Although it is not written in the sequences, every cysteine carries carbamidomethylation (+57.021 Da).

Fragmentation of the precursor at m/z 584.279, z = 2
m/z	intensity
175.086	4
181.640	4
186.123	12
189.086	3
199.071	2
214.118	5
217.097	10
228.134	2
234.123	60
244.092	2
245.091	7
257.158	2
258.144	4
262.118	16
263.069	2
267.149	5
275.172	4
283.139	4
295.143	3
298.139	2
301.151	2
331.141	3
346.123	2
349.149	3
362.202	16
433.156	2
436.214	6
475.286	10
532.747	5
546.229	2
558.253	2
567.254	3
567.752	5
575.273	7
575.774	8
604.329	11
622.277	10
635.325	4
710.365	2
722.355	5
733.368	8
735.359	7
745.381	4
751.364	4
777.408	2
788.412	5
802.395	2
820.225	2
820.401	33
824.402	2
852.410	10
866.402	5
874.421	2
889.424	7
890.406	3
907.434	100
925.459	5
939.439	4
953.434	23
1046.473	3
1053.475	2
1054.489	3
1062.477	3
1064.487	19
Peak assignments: 362.202 y(3), 475.286 y(4), 604.329 y(5), 751.364 y(6), 852.410 y(7), 788.412 y(7)-CH4SO, 199.071 b(2)-H2O, 298.139 b(3)-H2O, 189.086 a(2), 575.273 precursor-H2O^2, 575.774 precursor-H2O^2 iso1
Candidate: DTVTM(+15.99)EIQSK
Chance of being right: 0.85
Alternatives: DTVTM(+15.99)EISQK (prob. 0.15)
These differ by one swap of neighbours.
Modified residues: oxidation on M5
Elemental formula: C47H82N12O20S
Calculated monoisotopic mass: 1166.5489 Da
Matched intensity: 15%
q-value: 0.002
From protein: Fumarate reductase 2 (OSM1, P21375)
Organism: Saccharomyces cerevisiae
Order taken from the database: D1-V3, Q8-K10

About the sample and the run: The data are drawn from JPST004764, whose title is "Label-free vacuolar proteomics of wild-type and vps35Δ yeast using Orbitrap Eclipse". The origin of the sample is Saccharomyces cerevisiae. Vacuole isolation from stationary-phase cells; digestion with the Preomics iST kit; label-free DDA on an Orbitrap Eclipse with FAIMS (-45/-65 V); Proteome Discoverer search against UniProt yeast, 1% FDR. Recorded for this sample: strain: BY4741; material: isolated vacuoles; genotype: wild type; time: stationary phase. Peptides were produced with trypsin as the protease. The fragmentation method was HCD, and the measurements were made on Orbitrap Eclipse.